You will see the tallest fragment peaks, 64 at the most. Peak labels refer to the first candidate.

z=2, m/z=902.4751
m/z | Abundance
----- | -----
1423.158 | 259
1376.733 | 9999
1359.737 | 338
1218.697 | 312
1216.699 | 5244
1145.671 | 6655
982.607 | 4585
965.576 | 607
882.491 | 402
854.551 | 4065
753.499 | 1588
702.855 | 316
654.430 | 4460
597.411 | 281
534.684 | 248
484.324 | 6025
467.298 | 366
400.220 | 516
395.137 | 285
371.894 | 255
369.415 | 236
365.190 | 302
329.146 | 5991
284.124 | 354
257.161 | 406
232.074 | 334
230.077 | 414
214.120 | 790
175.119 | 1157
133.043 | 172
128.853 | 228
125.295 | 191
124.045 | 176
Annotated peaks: 175.119 [y1 +R]; 484.324 [y4 +PIV]; 597.411 [y5 +I]; 654.430 [y6 +G]; 753.499 [y7 +V]; 854.551 [y8 +T]; 982.607 [y9 +Q]; 1145.671 [y10 +Y]; 1216.699 [y11 +A]; 1376.733 [y12 +C(cam)]; 214.120 [b2 +VN]; 329.146 [b3 +D]; 257.161 [y2-NH3]; 467.298 [y4-NH3]; 965.576 [y9-NH3]; 230.077 [ND internal]; 232.074 [C(cam)A internal]; 395.137 [C(cam)AY internal]; 133.043 [imm C(cam)]
Peptide: VNDVC(cam)AYQTVGIPIVR
Assignment confidence: almost certain, 99%
Calculated monoisotopic mass: 1802.9349 Da | Precursor mass error: +0.4 ppm | Matched intensity: 93% | Backbone bonds with an ion: 12 of 15 | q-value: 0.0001 | Protein's organism: Trichoplusia ni

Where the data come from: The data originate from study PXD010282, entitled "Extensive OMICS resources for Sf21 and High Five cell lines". Species in the dataset: Spodoptera frugiperda and Trichoplusia ni. Enzymatic digestion was performed using trypsin. The peak lists were processed by MaxQuant, which moves fragments of known charge to their 1+ m/z.